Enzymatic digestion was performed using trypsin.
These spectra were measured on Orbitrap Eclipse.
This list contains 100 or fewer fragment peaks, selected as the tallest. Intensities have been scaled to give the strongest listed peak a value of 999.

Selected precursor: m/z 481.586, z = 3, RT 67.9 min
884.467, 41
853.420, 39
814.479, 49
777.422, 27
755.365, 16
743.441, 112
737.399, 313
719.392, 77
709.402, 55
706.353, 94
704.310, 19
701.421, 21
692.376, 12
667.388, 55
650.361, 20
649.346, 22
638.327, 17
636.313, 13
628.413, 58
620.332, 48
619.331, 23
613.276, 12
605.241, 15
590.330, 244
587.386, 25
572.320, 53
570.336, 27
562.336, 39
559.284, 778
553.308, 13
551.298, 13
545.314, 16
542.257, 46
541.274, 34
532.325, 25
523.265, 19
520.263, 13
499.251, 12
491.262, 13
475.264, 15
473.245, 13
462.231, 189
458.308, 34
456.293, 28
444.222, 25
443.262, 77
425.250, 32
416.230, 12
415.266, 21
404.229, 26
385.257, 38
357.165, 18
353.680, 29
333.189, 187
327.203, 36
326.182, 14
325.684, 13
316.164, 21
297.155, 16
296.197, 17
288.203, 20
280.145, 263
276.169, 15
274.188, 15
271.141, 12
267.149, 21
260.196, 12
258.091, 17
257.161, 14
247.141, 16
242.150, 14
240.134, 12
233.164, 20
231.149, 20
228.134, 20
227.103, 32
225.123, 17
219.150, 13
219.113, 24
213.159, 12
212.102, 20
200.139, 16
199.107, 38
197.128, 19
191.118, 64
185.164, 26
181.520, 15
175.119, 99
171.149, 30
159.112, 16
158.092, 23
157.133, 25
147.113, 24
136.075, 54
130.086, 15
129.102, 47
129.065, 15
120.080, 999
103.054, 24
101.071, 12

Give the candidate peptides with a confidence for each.
KGASVFFFPEGTR (prob. 0.99)

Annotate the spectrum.
175.119 is y(1), 276.169 is y(2), 333.189 is y(3), 462.231 is y(4), 559.284 is y(5), 280.145 is y(5)++, 706.353 is y(6), 353.680 is y(6)++, 853.420 is y(7), 257.161 is b(3), 443.262 is b(5), 590.330 is b(6), 737.399 is b(7), 884.467 is b(8), 491.262 is b(9)++, 158.092 is y(1)-NH3, 316.164 is y(3)-NH3, 444.222 is y(4)-H2O, 541.274 is y(5)-H2O, 542.257 is y(5)-NH3, 271.141 is y(5)-H2O++, 240.134 is b(3)-NH3, 120.080 is b(3)-H2O++, 326.182 is b(4)-H2O, 425.250 is b(5)-H2O, 572.320 is b(6)-H2O, 719.392 is b(7)-H2O, 415.266 is a(5), 562.336 is a(6), 709.402 is a(7), 101.071 is GA-CO internal, 129.065 is GA internal, 199.107 is PE-CO internal, 227.103 is PE internal

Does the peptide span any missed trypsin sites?
1, namely after K1.